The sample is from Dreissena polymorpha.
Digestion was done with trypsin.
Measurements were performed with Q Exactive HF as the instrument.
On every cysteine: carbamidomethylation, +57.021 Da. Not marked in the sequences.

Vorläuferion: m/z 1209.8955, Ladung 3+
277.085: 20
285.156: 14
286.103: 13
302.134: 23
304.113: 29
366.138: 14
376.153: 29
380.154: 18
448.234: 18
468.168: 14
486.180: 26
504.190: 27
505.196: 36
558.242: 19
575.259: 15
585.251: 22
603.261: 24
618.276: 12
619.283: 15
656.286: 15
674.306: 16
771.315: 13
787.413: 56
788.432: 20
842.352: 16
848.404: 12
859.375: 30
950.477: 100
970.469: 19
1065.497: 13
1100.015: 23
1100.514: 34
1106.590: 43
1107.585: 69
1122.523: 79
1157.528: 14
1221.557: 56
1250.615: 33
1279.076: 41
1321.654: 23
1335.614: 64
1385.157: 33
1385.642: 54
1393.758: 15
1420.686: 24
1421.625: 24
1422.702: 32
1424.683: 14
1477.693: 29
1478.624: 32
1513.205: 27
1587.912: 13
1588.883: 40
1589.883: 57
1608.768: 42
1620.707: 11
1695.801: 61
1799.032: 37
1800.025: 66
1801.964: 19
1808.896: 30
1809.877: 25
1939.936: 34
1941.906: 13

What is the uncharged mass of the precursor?
3626.665 Da, found by subtracting 1.00728 from the m/z and multiplying the difference by 3.

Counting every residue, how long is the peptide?
34 residues in total.

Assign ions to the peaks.
448.234 y3, 787.413 y6, 950.477 y7, 1065.497 y8, 1122.523 y9, 1250.615 y10, 1321.654 y11, 1422.702 y12, 1608.768 y14, 1695.801 y15, 848.404 y15^2+, 1808.896 y16, 1939.936 y17, 970.469 y17^2+, 1100.015 y19^2+, 1157.528 y20^2+, 1221.557 y22^2+, 1279.076 y23^2+, 1335.614 y24^2+, 1385.157 y25^2+, 1477.693 y27^2+, 1513.205 y28^2+, 302.134 b3, 504.190 b5, 603.261 b6, 674.306 b7, 859.375 b9, 486.180 b5-18, 585.251 b6-18, 656.286 b7-18, 771.315 b8-17, 842.352 b9-17, 285.156 int VAN, 286.103 int TSD-18, 304.113 int TSD, 376.153 int DYP, 1100.514 y19^2+ isotope

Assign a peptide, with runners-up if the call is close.
AETSDVANAVLDGADCVMLSGETAKGDYPLECLR 0.99

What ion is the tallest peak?
Ion: y7. m/z: 950.477. Corresponds to the last 7 residues (YPLECLR), charge 1+.

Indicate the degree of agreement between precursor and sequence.
The error is +3.0 ppm, given a calculated m/z of 1209.8919.

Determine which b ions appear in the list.
b3, b5, b6, b7 and b9.